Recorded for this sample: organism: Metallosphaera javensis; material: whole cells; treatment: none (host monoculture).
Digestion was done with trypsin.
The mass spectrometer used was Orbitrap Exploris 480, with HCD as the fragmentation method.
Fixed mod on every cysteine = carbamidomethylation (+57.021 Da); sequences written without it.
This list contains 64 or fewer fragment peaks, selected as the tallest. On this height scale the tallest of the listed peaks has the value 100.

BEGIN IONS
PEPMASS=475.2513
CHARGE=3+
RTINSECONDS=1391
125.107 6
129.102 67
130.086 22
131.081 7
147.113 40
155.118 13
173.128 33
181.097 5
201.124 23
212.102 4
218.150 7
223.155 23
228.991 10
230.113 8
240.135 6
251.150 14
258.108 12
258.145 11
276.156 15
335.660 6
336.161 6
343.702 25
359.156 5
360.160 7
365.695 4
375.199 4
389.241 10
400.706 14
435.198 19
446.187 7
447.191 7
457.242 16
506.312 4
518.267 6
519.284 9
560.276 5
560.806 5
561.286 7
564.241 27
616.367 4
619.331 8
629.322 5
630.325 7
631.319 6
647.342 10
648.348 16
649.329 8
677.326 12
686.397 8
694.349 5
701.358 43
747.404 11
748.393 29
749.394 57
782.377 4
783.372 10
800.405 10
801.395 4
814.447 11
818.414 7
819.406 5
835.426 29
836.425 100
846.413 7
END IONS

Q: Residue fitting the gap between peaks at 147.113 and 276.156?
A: The interval measures 129.043 and matches glutamate (E), residue mass 129.043.

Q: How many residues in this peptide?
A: Residue count: 11.

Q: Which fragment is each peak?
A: 147.113 (y_1); 276.156 (y_2); 389.241 (y_3); 619.331 (y_5); 435.198 (b_3); 564.241 (b_4); 677.326 (b_5); 129.102 (y_1-H2O); 130.086 (y_1-NH3); 258.145 (y_2-H2O); 649.329 (a_5)

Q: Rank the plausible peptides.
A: RYN[Deamidated]EIKETIEK
Probability correct: 98%

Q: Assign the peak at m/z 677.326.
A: At m/z 677.326 the ion is b_5, which denotes the first 5 residues (RYNEI), charge 1+.

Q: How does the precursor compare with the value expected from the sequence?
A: The m/z should be 475.2524 in theory, so the error is -2.4 ppm.